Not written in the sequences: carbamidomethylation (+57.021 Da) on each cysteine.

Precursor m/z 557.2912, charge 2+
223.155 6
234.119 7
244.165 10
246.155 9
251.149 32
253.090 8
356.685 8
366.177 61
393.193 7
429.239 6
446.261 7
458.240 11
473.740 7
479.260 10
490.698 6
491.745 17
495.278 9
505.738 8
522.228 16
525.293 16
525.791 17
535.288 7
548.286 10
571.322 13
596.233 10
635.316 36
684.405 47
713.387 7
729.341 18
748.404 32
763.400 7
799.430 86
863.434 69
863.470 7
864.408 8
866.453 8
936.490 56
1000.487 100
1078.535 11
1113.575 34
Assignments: y2 (246.155) | y3 (393.193) | y4 (522.228) | y5 (635.316) | y6 (748.404) | y7 (863.434) | y8 (1000.487) | b2 (251.149) | b3 (366.177) | b4 (479.260) | y5-64 (571.322) | y6-64 (684.405) | y7-64 (799.430) | y8-64 (936.490) | y8-18^2 (491.745) | a2 (223.155) | precursor-64^2 (525.293) | precursor-18^2 (548.286) | precursor (1113.575) | precursor-64^2 isotope (525.791)
Ranking:
1. LHDLIEM[Oxidation]AR [0.99]
Mods: oxidation on M7; Monoisotopic mass: 1112.5648 Da; Protein's organism: Caulobacter vibrioides; Measured neutral mass: 1112.568 Da

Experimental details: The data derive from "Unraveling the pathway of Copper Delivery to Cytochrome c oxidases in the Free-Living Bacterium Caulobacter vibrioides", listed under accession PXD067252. Taxon: Caulobacter vibrioides NA1000. Conditions of this sample: strain: NA1000; material: whole cells. Cleavage enzyme: trypsin. Spectra from timsTOF Pro.